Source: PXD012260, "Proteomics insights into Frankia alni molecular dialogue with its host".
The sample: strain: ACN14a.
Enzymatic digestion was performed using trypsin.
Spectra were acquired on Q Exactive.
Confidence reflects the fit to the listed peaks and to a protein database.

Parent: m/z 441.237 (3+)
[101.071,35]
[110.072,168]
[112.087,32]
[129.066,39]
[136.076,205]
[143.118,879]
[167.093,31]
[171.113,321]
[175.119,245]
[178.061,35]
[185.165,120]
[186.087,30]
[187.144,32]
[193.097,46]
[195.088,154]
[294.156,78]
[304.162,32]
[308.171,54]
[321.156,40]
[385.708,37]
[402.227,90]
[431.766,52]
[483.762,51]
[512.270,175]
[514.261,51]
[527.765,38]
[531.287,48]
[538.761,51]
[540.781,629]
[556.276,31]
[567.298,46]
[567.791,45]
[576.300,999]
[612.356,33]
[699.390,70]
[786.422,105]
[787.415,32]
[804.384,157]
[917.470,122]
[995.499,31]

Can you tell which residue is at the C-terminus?
Arginine [R].

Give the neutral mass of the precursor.
Take the m/z, subtract 1.00728, multiply what remains by 3, and you get 1320.689 Da.

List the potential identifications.
GLAGGYSSNALRR (prob. 99%)

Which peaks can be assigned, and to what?
101.071,internal AG-CO
112.087,Imm-R-NH3
129.066,internal AG
136.076,Imm-Y
143.118,a2
171.113,b2
175.119,y1
186.087,internal NA
402.227,y7++
483.762,y8++
512.270,y9++
540.781,y10++
567.298,y11-H2O++
567.791,y11-NH3++
576.300,y11++
612.356,y5-NH3
699.390,y6-NH3
786.422,y7-NH3

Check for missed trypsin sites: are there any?
1, located after R12.

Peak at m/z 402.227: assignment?
The annotation at m/z 402.227 is y7++, which stands for the last 7 residues (SSNALRR), charge 2+.

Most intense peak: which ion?
The ion observed at m/z 576.300 is y11++. It represents the last 11 residues (AGGYSSNALRR), charge 2+.